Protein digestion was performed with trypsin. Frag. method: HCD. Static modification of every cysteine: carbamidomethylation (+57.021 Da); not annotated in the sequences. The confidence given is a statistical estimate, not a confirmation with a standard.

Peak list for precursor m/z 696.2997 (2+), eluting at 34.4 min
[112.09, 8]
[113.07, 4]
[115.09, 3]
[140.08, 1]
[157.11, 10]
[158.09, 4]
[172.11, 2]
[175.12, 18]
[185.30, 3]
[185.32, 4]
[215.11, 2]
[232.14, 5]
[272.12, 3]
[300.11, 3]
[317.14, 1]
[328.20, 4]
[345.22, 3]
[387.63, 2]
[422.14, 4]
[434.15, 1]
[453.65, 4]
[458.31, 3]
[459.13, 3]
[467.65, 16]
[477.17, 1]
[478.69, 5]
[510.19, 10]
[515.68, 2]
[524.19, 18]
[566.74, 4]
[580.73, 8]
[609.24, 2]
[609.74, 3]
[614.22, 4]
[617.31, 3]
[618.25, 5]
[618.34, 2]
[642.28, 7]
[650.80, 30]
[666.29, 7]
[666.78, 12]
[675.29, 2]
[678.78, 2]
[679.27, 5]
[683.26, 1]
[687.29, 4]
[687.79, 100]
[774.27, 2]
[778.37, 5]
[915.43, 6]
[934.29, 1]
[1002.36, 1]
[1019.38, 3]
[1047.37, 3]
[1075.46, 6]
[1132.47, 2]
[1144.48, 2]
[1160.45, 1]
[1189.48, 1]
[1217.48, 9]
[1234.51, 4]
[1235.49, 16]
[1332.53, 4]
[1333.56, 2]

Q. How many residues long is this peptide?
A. Number of residues: 10.

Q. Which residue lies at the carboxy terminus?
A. Arginine, R.

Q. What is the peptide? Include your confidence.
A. RCCHCCLLGR
Estimated probability: 99%

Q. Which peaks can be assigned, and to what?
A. {"175.12": "y1 +R", "232.14": "y2 +G", "345.22": "y3 +L", "458.31": "y4 +L", "618.34": "y5 +C", "778.37": "y6 +C", "915.43": "y7 +H", "1075.46": "y8 +C", "1235.49": "y9 +C", "618.25": "y9^2+", "317.14": "b2 +RC", "477.17": "b3 +C", "614.22": "b4 +H", "774.27": "b5 +C", "387.63": "b5^2+", "934.29": "b6 +C", "467.65": "b6^2+", "1047.37": "b7 +L", "524.19": "b7^2+", "1160.45": "b8 +L", "580.73": "b8^2+", "1217.48": "b9 +G", "609.24": "b9^2+", "157.11": "y1-H2O", "158.09": "y1-NH3", "215.11": "y2-NH3", "328.20": "y3-NH3", "609.74": "y9-NH3^2+", "300.11": "b2-NH3", "459.13": "b6-NH3^2+", "515.68": "b7-NH3^2+", "1019.38": "a7", "1132.47": "a8", "1189.48": "a9", "687.29": "precursor-H2O^2+", "687.79": "precursor-NH3^2+", "434.15": "int. CCL", "112.09": "Imm-R-NH3"}

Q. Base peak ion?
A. For m/z 687.79, the assignment is precursor-NH3^2+: the whole peptide after loss of ammonia.

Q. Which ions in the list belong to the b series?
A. b2, b3, b4, b5, b6, b7, b8 and b9.

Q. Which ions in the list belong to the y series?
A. y1, y2, y3, y4, y5, y6, y7, y8 and y9.

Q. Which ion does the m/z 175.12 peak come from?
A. mz=175.12; ion=y1; description=the last residue (R), charge 1+